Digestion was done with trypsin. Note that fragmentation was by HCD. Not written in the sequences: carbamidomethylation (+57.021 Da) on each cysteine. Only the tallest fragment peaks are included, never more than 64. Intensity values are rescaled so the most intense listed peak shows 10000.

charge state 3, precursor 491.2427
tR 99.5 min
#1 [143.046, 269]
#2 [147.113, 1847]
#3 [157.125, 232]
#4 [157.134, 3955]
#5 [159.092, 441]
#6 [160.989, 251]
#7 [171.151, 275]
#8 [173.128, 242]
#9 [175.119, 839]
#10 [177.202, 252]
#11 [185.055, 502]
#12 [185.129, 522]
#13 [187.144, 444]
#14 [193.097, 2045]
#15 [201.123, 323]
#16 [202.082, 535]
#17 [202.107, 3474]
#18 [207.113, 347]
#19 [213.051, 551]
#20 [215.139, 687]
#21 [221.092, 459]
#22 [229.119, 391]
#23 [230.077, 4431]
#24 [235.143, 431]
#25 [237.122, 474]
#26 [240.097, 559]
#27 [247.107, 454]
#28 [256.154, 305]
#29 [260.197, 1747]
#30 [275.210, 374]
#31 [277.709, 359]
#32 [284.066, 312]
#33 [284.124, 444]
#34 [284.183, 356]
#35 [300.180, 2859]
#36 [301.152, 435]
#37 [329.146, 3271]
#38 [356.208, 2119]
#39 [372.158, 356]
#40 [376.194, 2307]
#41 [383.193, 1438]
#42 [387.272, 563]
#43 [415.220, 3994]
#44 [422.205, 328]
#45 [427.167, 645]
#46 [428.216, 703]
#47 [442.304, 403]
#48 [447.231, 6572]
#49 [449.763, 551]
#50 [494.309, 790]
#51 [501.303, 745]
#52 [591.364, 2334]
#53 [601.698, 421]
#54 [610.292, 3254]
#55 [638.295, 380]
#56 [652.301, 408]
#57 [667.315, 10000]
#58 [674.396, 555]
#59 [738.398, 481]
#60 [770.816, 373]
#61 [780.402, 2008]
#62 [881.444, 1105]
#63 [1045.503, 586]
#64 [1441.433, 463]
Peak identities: 667.32 [y(6)], 447.23 [y(4)], 230.08 [b(2)], 329.15 [b(3)], 610.29 [y(5)], 376.19 [y(3)], 193.10 [int. GY-CO], 780.40 [y(7)], 881.44 [y(8)], 175.12 [y(1)], 428.22 [b(4)], 215.14 [int. TL], 213.05 [b(2)-NH3], 202.08 [a(2)], 221.09 [int. GY], 187.14 [int. TL-CO], 301.15 [a(3)]
Possible sequences: {"DNVVYTLGYANSR": 0.99}
Modifications: none
Calculated monoisotopic mass: 1470.7103 Da
Precursor mass error: -2.7 ppm
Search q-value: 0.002
Taxon: Bdellovibrio bacteriovorus
Measured neutral mass: 1470.706 Da